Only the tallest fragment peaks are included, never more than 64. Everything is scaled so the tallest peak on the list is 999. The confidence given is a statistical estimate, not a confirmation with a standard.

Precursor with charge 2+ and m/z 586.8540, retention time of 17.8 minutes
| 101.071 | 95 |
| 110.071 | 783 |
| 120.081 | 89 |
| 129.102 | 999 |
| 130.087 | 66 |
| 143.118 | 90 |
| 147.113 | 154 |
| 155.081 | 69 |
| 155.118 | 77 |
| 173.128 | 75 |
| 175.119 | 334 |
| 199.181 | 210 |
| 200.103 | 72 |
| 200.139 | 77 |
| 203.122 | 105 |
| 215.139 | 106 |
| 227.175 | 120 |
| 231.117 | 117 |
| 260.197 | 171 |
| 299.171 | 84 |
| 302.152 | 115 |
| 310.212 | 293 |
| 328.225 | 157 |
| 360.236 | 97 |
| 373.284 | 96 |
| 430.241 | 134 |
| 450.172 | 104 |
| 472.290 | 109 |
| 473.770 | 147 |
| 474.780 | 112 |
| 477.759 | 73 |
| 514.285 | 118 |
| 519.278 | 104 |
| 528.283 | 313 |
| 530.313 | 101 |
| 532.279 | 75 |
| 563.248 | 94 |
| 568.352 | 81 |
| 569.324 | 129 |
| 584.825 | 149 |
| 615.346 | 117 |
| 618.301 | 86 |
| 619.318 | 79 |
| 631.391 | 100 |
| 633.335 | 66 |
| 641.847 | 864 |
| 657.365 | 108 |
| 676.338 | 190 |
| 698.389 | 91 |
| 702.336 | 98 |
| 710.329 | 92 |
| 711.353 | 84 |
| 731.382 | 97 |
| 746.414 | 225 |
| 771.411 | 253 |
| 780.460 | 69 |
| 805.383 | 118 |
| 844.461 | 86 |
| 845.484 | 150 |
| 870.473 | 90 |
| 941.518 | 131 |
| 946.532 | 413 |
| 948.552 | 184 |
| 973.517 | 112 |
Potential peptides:
- ILTVDSIQKR 0.99
PTMs: none | Elemental formula: C51H93N15O16 | Theoretical neutral mass: 1171.6925 Da | Backbone bonds with an ion: 6 of 9 | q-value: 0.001 | Protein match: Chromosomal replication initiator protein DnaA (dnaA, B2UL60) | Organism: Akkermansia muciniphila | Stretches of unproven order: S6-K9
Matched peaks:
| 101.071 | 95 | <imm Q>
| 110.071 | 783 | <unknown>
| 120.081 | 89 | <unknown>
| 129.102 | 999 | <unknown>
| 130.087 | 66 | <unknown>
| 143.118 | 90 | <unknown>
| 147.113 | 154 | <unknown>
| 155.081 | 69 | <unknown>
| 155.118 | 77 | <unknown>
| 173.128 | 75 | <unknown>
| 175.119 | 334 | <y1>
| 199.181 | 210 | <a2>
| 200.103 | 72 | <unknown>
| 200.139 | 77 | <unknown>
| 203.122 | 105 | <unknown>
| 215.139 | 106 | <unknown>
| 227.175 | 120 | <b2>
| 231.117 | 117 | <unknown>
| 260.197 | 171 | <unknown>
| 299.171 | 84 | <unknown>
| 302.152 | 115 | <unknown>
| 310.212 | 293 | <b3-18>
| 328.225 | 157 | <b3>
| 360.236 | 97 | <unknown>
| 373.284 | 96 | <unknown>
| 430.241 | 134 | <unknown>
| 450.172 | 104 | <unknown>
| 472.290 | 109 | <unknown>
| 473.770 | 147 | <y8^2+>
| 474.780 | 112 | <unknown>
| 477.759 | 73 | <unknown>
| 514.285 | 118 | <unknown>
| 519.278 | 104 | <unknown>
| 528.283 | 313 | <unknown>
| 530.313 | 101 | <y9^2+>
| 532.279 | 75 | <unknown>
| 563.248 | 94 | <unknown>
| 568.352 | 81 | <unknown>
| 569.324 | 129 | <unknown>
| 584.825 | 149 | <unknown>
| 615.346 | 117 | <unknown>
| 618.301 | 86 | <unknown>
| 619.318 | 79 | <unknown>
| 631.391 | 100 | <y5>
| 633.335 | 66 | <unknown>
| 641.847 | 864 | <unknown>
| 657.365 | 108 | <unknown>
| 676.338 | 190 | <unknown>
| 698.389 | 91 | <unknown>
| 702.336 | 98 | <unknown>
| 710.329 | 92 | <unknown>
| 711.353 | 84 | <unknown>
| 731.382 | 97 | <unknown>
| 746.414 | 225 | <y6>
| 771.411 | 253 | <unknown>
| 780.460 | 69 | <unknown>
| 805.383 | 118 | <unknown>
| 844.461 | 86 | <unknown>
| 845.484 | 150 | <y7>
| 870.473 | 90 | <unknown>
| 941.518 | 131 | <unknown>
| 946.532 | 413 | <y8>
| 948.552 | 184 | <unknown>
| 973.517 | 112 | <unknown>

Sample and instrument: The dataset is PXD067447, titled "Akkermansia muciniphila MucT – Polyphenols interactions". This one is from Akkermansia muciniphila ATCC BAA-835. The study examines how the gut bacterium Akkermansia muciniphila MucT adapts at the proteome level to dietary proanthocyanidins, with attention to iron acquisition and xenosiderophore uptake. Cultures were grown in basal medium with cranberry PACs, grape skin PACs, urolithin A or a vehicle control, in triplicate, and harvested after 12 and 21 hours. Experimental condition: strain: MucT (ATCC BAA-835); material: cells; medium: basal medium; treatment: vehicle control; time: 21 h. The digesting enzyme was trypsin. The mass spectrometer used was Orbitrap Exploris 480, with HCD as the fragmentation method.